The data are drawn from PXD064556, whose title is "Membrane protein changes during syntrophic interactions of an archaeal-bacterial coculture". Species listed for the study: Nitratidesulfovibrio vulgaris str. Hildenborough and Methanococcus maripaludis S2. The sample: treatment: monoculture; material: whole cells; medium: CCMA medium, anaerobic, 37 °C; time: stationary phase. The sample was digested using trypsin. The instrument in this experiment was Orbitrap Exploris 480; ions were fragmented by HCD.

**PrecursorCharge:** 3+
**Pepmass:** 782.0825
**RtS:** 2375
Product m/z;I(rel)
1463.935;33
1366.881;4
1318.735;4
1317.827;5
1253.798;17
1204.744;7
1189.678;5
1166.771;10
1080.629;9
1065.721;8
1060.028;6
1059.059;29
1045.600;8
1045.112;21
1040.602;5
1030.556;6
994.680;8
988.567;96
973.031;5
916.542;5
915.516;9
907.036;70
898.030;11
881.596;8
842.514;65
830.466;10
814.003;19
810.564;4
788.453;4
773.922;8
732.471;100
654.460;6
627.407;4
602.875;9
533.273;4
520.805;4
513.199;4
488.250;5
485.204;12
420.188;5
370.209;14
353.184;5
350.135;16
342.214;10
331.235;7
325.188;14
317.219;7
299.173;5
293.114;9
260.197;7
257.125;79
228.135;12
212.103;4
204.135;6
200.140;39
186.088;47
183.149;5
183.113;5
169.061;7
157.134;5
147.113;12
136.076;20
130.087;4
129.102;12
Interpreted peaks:
mz,ion
200.140,a2
1059.059,y21++
129.102,y1-H2O
228.135,b2
147.113,y1
830.466,y16++
915.516,y18++
773.922,y15++
317.219,y3
204.135,y2
916.542,y9
973.031,y19++
1189.678,y12
1318.735,y13
130.087,y1-NH3
788.453,y8
Best hit: NLGDDGLIDLESSVKSGDVILGK
Probability correct: 99%
Formula: C100H170N26O38; Error: +3.7 ppm; Intensity explained: 17%; Cleavages seen: 12 of 22; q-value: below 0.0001; Measured neutral mass: 2343.226 Da; Stretches of unproven order: N1-L2, G3-D4, G6-L7, D9-L10, S12-V14, S16-I20
Probable second peptide in the scan: ANALYEGYPLSTALARPLIAIK [z=3] - b2 186.088, b3 257.125, y2 260.197, y3 331.235, b4 370.209, b5 533.273, y6 654.460, y8 881.596, y9 994.680, y10 1065.721, y11 1166.771, y12 1253.798, y13 1366.881, y14 1463.935